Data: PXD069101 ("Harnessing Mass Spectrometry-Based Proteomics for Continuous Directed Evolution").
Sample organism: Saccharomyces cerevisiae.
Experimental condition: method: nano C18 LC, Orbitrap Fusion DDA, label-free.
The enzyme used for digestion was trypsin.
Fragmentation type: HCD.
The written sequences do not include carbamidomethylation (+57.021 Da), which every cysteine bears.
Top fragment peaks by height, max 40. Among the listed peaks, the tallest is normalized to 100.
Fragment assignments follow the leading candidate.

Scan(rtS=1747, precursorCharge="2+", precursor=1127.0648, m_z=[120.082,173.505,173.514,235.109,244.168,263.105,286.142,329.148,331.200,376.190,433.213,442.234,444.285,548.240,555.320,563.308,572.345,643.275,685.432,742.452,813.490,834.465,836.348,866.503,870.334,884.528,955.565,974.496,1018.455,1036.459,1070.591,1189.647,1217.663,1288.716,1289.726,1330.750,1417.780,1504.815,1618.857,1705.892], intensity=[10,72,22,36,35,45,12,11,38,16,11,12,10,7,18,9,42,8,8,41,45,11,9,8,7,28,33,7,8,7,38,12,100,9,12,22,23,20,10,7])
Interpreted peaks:
244.17 y2
331.20 y3
444.29 y4
572.35 y5
685.43 y6
742.45 y7
813.49 y8
884.53 y9
955.57 y10
1070.59 y11
1217.66 y12
1330.75 y13
1417.78 y14
1504.82 y15
1618.86 y16
1705.89 y17
263.11 b2
376.19 b3
433.21 b4
548.24 b5
836.35 b8
1036.46 b10
555.32 y5-NH3
1018.46 b10-H2O
235.11 a2
286.14 internal LGD
329.15 internal DAAA
120.08 imm(F)
Peptide matches:
1) DFLGDSNSSIFDAAAGIQLSPK 99%
PTMs: none; Precursor mass error: +8.4 ppm; Backbone bonds with an ion: 19 of 21; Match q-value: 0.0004; From protein: Glyceraldehyde-3-phosphate dehydrogenase 2 (TDH2, P00358); Location: 283-304